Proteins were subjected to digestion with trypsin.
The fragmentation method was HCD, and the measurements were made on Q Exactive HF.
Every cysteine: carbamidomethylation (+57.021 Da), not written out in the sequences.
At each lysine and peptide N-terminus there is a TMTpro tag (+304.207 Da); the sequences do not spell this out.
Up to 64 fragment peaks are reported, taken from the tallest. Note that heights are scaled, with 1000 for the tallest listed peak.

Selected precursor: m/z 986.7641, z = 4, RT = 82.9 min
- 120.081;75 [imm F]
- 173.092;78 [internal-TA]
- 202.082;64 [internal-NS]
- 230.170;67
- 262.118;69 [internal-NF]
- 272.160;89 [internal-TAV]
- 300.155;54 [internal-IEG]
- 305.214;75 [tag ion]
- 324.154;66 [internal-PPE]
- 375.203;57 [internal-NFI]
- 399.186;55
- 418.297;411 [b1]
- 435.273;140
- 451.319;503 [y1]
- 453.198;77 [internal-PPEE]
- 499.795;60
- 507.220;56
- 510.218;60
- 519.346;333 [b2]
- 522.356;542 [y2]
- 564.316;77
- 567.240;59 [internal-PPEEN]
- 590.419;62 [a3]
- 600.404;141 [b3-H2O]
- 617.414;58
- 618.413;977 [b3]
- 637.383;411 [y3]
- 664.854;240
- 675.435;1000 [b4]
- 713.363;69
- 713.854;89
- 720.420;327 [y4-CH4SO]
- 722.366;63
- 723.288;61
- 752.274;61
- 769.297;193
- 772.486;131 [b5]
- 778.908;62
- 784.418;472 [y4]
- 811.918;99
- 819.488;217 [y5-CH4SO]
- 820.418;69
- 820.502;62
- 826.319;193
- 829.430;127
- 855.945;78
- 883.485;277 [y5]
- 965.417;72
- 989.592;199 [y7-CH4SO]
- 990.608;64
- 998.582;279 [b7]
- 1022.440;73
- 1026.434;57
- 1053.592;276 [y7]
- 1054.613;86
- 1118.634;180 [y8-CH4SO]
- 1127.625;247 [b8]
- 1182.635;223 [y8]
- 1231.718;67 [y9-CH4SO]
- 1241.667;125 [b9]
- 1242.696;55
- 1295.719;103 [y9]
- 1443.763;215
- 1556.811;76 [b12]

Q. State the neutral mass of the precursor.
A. M = (m/z − 1.00728) × 4 = 3943.027 Da.

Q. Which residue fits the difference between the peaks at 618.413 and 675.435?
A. The residue mass of glycine (G) is 57.021, which matches the gap of 57.022.

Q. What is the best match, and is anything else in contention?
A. LTVGPPEENSDITAVVSESSANFIEGLVM[+15.9949]DAK - near certain, 98%

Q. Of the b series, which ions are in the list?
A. b1, b2, b3, b4, b5, b7, b8, b9 and b12.

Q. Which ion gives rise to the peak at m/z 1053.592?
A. m/z 1053.592 is assigned as y7, that is, the last 7 residues (GLVMDAK), charge 1+.

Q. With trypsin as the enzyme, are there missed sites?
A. There are none.

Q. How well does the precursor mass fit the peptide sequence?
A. The mass error is +0.1 ppm, as the calculated m/z is 986.7640.